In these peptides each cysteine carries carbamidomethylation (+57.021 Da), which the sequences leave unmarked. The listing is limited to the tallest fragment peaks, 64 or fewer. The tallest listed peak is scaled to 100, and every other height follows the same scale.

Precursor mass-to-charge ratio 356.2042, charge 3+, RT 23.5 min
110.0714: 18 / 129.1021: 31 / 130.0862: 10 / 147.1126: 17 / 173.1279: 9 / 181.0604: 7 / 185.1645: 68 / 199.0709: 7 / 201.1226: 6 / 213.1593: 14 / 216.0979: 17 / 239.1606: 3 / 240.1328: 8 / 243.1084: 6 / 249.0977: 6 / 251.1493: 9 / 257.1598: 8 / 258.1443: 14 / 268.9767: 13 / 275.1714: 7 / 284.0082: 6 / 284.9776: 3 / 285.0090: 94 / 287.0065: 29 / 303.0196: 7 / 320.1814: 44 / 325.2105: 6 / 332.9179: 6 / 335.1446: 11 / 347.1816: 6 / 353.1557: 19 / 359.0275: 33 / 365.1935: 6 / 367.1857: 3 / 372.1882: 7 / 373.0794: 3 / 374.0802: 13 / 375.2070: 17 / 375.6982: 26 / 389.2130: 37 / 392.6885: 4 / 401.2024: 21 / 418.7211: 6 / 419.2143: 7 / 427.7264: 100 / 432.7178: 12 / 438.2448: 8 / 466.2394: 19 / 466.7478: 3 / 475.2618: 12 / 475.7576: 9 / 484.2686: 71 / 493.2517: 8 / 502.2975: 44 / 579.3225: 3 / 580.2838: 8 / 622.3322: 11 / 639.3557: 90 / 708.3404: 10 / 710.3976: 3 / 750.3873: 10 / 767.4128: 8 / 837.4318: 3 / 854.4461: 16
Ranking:
* VLSQHLNQK (prob. 0.99)
Modified residues: none | Mass error: -2.2 ppm | Share of listed intensity explained: 70% | Taxon: Homo sapiens | Measured neutral mass: 1065.591 Da | Stretches of unproven order: none
Annotation:
- 147.1126: y1
- 275.1714: y2
- 389.2130: y3
- 502.2975: y4
- 639.3557: y5
- 320.1814: y5(2+)
- 767.4128: y6
- 854.4461: y7
- 427.7264: y7(2+)
- 484.2686: y8(2+)
- 213.1593: b2
- 129.1021: y1-H2O
- 130.0862: y1-NH3
- 257.1598: y2-H2O
- 258.1443: y2-NH3
- 372.1882: y3-NH3
- 622.3322: y5-NH3
- 750.3873: y6-NH3
- 375.6982: y6-NH3(2+)
- 418.7211: y7-H2O(2+)
- 419.2143: y7-NH3(2+)
- 475.2618: y8-H2O(2+)
- 475.7576: y8-NH3(2+)
- 185.1645: a2
- 173.1279: int(LS-CO)
- 201.1226: int(LS)
- 216.0979: int(SQ)
- 243.1084: int(NQ)
- 251.1493: int(HL)
- 335.1446: int(SQH-H2O)
- 353.1557: int(SQH)
- 365.1935: int(HLN)
- 466.2394: int(LSQH)
- 493.2517: int(QHLN)
- 110.0714: immonium H

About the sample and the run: The sample under study is from Homo sapiens. How were the ions fragmented? By HCD.